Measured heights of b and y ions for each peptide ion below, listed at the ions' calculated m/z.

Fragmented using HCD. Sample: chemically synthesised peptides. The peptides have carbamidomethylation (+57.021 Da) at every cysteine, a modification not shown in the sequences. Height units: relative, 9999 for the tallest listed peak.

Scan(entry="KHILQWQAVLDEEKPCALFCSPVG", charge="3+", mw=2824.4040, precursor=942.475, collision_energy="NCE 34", peak_list=[(1217.715, 584, "b10"), (1154.101, 345, "b19^2"), (1104.631, 1971, "b9"), (1080.567, 1271, "b18^2"), (1024.025, 828, "b17^2"), (1005.563, 1777, "b8"), (934.526, 1385, "b7"), (806.467, 1262, "b6"), (795.917, 346, "b13^2"), (620.388, 1150, "b5"), (609.361, 378, "b10^2"), (552.819, 1181, "b9^2"), (503.285, 2020, "b8^2"), (492.329, 1006, "b4"), (467.767, 446, "b7^2"), (403.737, 240, "b6^2"), (379.245, 1799, "b3"), (359.193, 2124, "y4"), (272.160, 9999, "y3"), (266.161, 923, "b2"), (175.108, 1435, "y2")])

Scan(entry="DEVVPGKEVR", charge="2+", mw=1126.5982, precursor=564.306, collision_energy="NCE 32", peak_list=[(883.536, 511, "y8"), (854.425, 80, "b8"), (784.468, 1343, "y7"), (685.399, 9999, "y6"), (588.346, 478, "y5"), (540.266, 17, "b5"), (531.325, 95, "y4"), (506.793, 76, "y9^2"), (443.214, 319, "b4"), (442.272, 170, "y8^2"), (403.230, 110, "y3"), (392.737, 709, "y7^2"), (344.145, 4729, "b3"), (343.203, 2492, "y6^2"), (294.677, 29, "y5^2"), (274.187, 693, "y2"), (245.077, 4882, "b2"), (175.119, 235, "y1")])

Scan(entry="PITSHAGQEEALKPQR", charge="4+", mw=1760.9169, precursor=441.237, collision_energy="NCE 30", peak_list=[(841.489, 75, "y7"), (725.873, 99, "y13^2"), (712.446, 124, "y6"), (682.357, 131, "y12^2"), (641.409, 178, "y5"), (613.828, 616, "y11^2"), (578.309, 610, "y10^2"), (561.265, 9999, "b11^2"), (555.629, 1007, "y15^3"), (549.799, 100, "y9^2"), (536.283, 129, "b5"), (528.325, 330, "y4"), (525.746, 398, "b10^2"), (517.934, 1929, "y14^3"), (485.769, 159, "y8^2"), (484.251, 235, "y13^3"), (461.225, 281, "b9^2"), (455.241, 620, "y12^3"), (409.554, 69, "y11^3"), (400.230, 1432, "y3"), (396.704, 106, "b8^2"), (356.727, 197, "y6^2"), (304.164, 100, "b6^2"), (268.645, 431, "b5^2"), (264.666, 120, "y4^2"), (211.144, 173, "b2"), (200.619, 128, "y3^2"), (175.119, 968, "y1")])

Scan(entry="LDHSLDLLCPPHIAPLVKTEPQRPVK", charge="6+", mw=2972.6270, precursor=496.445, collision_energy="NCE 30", peak_list=[(1391.837, 195, "y12"), (1082.632, 383, "y9"), (954.537, 2424, "y8"), (954.065, 867, "y17^2"), (907.488, 229, "b8"), (905.539, 961, "y16^2"), (857.012, 615, "y15^2"), (853.489, 596, "y7"), (803.454, 299, "y21^3"), (794.404, 2114, "b7"), (791.906, 263, "b14^2"), (788.483, 874, "y14^2"), (731.941, 1321, "y13^2"), (727.417, 897, "y19^3"), (724.446, 2778, "y6"), (696.422, 3371, "y12^2"), (689.723, 3396, "y18^3"), (681.320, 5859, "b6"), (647.896, 388, "y11^2"), (636.379, 9999, "y17^3"), (604.028, 2780, "y16^3"), (591.354, 1042, "y10^2"), (571.677, 2663, "y15^3"), (566.293, 908, "b5"), (541.819, 2113, "y9^2"), (488.296, 362, "y13^3"), (464.617, 1859, "y12^3"), (453.209, 2445, "b4"), (397.706, 323, "b7^2"), (366.177, 1248, "b3"), (362.727, 1915, "y6^2"), (361.549, 267, "y9^3"), (343.234, 195, "y3"), (341.164, 1929, "b6^2"), (229.118, 1266, "b2"), (167.117, 143, "y4^3"), (147.113, 856, "y1")])

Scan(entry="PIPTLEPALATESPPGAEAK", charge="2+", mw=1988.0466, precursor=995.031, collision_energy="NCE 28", peak_list=[(1778.917, 200, "y18"), (1681.864, 61, "y17"), (1580.817, 173, "y16"), (1467.733, 834, "y15"), (1338.690, 5737, "y14"), (1320.705, 304, "b13"), (1241.637, 294, "y13"), (1170.600, 491, "y12"), (1057.516, 1511, "y11"), (1003.582, 228, "b10"), (986.479, 1417, "y10"), (946.504, 306, "y19^2"), (932.545, 284, "b9"), (889.962, 9999, "y18^2"), (885.431, 424, "y9"), (819.461, 85, "b8"), (790.912, 73, "y16^2"), (756.389, 1063, "y8"), (734.370, 164, "y15^2"), (669.849, 745, "y14^2"), (669.357, 2450, "y7"), (651.371, 2505, "b6"), (572.304, 305, "y6"), (522.329, 615, "b5"), (475.251, 61, "y5"), (409.245, 381, "b4"), (347.193, 217, "y3"), (308.197, 78, "b3"), (218.150, 292, "y2"), (211.144, 857, "b2"), (147.113, 80, "y1")])

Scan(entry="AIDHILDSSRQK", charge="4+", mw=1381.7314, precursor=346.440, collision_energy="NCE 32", peak_list=[(946.532, 2494, "y8"), (833.448, 7636, "y7"), (720.363, 9999, "y6"), (605.337, 8891, "y5"), (599.812, 578, "y10^2"), (542.299, 992, "y9^2"), (518.305, 4099, "y4"), (473.769, 1284, "y8^2"), (437.214, 432, "b4"), (417.227, 2663, "y7^2"), (400.211, 1034, "y10^3"), (361.868, 1997, "y9^3"), (360.685, 1193, "y6^2"), (303.172, 5551, "y5^2"), (275.171, 622, "y2"), (259.656, 807, "y4^2"), (216.140, 332, "y3^2"), (185.128, 531, "b2"), (147.113, 2164, "y1")])

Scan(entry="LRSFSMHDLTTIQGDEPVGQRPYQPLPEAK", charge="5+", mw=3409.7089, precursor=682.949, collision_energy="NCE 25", peak_list=[(1005.008, 249, "y18^2"), (974.451, 289, "b8"), (940.979, 1334, "y17^2"), (916.436, 3142, "b16^2"), (912.468, 308, "y16^2"), (859.424, 280, "b7"), (854.954, 737, "y15^2"), (851.914, 2374, "b15^2"), (794.401, 803, "b14^2"), (790.433, 9999, "y14^2"), (782.441, 307, "y7"), (765.890, 2866, "b13^2"), (741.907, 2027, "y13^2"), (722.365, 156, "b6"), (701.861, 2251, "b12^2"), (692.373, 4880, "y12^2"), (670.341, 724, "y18^3"), (663.862, 380, "y11^2"), (654.382, 1182, "y6"), (645.319, 3545, "b11^2"), (611.293, 235, "b16^3"), (599.833, 418, "y10^2"), (594.795, 937, "b10^2"), (568.279, 117, "b15^3"), (557.329, 97, "y5"), (544.271, 723, "b9^2"), (529.936, 239, "b14^3"), (527.291, 8412, "y14^3"), (510.929, 211, "b13^3"), (487.729, 582, "b8^2"), (468.243, 99, "b12^3"), (444.245, 1523, "y4"), (327.695, 170, "y6^2"), (218.150, 724, "y2"), (147.113, 273, "y1")])